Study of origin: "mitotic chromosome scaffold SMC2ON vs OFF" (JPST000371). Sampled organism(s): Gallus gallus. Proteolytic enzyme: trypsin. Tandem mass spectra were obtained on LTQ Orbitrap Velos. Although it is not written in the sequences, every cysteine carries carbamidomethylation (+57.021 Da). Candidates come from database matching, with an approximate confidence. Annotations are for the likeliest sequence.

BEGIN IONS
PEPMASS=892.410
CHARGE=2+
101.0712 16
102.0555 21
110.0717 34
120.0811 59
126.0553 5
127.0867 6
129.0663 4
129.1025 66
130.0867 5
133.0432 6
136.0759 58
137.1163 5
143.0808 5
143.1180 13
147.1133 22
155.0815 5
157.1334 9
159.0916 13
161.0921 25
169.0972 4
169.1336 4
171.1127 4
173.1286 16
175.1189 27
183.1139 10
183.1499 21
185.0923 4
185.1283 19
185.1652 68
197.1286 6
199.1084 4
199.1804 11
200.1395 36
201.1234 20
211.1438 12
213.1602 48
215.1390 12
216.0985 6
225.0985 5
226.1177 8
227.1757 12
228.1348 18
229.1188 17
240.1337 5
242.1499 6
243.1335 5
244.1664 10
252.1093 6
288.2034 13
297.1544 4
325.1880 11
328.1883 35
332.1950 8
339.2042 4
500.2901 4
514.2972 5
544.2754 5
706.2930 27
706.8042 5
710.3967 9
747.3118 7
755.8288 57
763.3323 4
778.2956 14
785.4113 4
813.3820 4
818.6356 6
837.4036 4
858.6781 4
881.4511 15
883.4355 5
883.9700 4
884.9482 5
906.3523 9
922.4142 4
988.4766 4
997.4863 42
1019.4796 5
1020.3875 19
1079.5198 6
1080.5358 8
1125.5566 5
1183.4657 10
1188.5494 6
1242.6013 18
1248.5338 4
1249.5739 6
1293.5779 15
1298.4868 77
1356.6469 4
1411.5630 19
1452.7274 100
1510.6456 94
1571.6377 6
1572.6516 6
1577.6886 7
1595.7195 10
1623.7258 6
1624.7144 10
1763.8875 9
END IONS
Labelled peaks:
ion	m/z
imm. Q	101.0712
imm. E	102.0555
imm. F	120.0811
imm. Y	136.0759
y_2-H2O	143.0808
y_2	161.0921
a_2	185.1652
b_2	213.1602
b_3	328.1883
b_12-NH3(2+)	747.3118
b_12(2+)	755.8288
y_8	922.4142
b_10	1248.5338
y_11	1293.5779
b_12	1510.6456
y_13	1571.6377
y_13 isotope	1572.6516
b_13	1623.7258
Potential peptides: {"VLDYNQERDDFDLAA": 0.98}
PTMs: none
Theoretical neutral mass: 1782.8061 Da
Protein match: U3 small nucleolar ribonucleoprotein protein IMP3 (IMP3, A0A3Q2U8J0)
Order not shown by the fragments: V1-L2, N5-E7, R8-D10, F11-D12